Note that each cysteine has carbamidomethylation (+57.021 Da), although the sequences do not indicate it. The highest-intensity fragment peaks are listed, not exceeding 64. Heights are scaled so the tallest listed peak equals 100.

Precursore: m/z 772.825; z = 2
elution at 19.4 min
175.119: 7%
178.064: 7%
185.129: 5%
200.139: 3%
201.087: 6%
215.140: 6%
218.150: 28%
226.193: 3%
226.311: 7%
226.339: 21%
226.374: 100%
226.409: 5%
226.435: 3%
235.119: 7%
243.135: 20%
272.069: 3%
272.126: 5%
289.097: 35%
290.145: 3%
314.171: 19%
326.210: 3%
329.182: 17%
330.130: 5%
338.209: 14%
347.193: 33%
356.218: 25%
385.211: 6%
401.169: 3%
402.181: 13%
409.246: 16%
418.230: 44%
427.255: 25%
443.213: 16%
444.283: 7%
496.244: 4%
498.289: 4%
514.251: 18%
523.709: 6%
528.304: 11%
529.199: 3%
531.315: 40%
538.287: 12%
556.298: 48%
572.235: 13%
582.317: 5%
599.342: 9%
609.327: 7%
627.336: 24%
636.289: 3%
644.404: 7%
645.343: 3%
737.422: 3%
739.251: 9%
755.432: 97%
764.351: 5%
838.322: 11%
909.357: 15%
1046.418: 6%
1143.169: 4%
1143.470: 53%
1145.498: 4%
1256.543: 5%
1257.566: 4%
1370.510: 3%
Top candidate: CQLPHAVCCEDR (very high)
Modified residues: only the fixed ones
Formula: C60H97N21O21S3
Monoisotopic mass: 1543.6330 Da
Bonds covered: 8 of 11
Organism: Homo sapiens
Termini: one end was not made by the enzyme
Matched peaks:
175.119	y(1)
290.145	y(2)
739.251	y(5)
838.322	y(6)
909.357	y(7)
1046.418	y(8)
523.709	y(8)²⁺
1143.470	y(9)
572.235	y(9)²⁺
1256.543	y(10)
289.097	b(2)
402.181	b(3)
636.289	b(5)
1370.510	b(11)
272.069	b(2)-NH3

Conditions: Biological source: Homo sapiens. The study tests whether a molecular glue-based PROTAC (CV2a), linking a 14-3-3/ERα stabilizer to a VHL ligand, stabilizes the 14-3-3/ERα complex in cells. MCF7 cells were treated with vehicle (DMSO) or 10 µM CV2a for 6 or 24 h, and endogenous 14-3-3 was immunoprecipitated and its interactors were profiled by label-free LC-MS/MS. Experimental condition: strain: MCF7; material: cells; extract: pan-14-3-3 immunoprecipitation. Proteolysis: trypsin. Spectra were recorded on Orbitrap Exploris 480 using HCD fragmentation.